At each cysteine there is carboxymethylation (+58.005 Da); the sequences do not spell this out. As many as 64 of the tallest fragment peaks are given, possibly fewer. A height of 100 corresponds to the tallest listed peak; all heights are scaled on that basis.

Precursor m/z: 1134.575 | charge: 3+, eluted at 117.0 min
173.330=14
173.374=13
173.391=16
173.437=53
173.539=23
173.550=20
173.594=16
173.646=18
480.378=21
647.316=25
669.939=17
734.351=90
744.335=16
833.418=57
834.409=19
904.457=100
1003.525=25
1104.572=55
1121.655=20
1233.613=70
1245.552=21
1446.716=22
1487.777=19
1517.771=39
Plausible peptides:
#1 LKPPFPADVGVFGCPTTVANVETVAVSPTICR - highly likely
Intensity explained: 64% | Backbone bonds with an ion: 9 of 31 | Precursor neutral mass: 3400.703 Da | Order taken from the database: L1-V18, N20-V21, P28-R32
Assignments: 647.316: y5; 734.351: y6 +S; 833.418: y7 +V; 904.457: y8 +A; 1003.525: y9 +V; 1104.572: y10 +T; 1233.613: y11 +E; 1446.716: y13 +NV; 1517.771: y14 +A; 834.409: b16-NH3²⁺

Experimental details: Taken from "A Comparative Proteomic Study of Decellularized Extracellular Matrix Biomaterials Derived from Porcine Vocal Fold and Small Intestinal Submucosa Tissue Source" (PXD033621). Taxonomy: Sus scrofa. Sample conditions: material: vocal fold; treatment: native (not decellularized). The digestion used trypsin. Acquisition instrument: Orbitrap Fusion.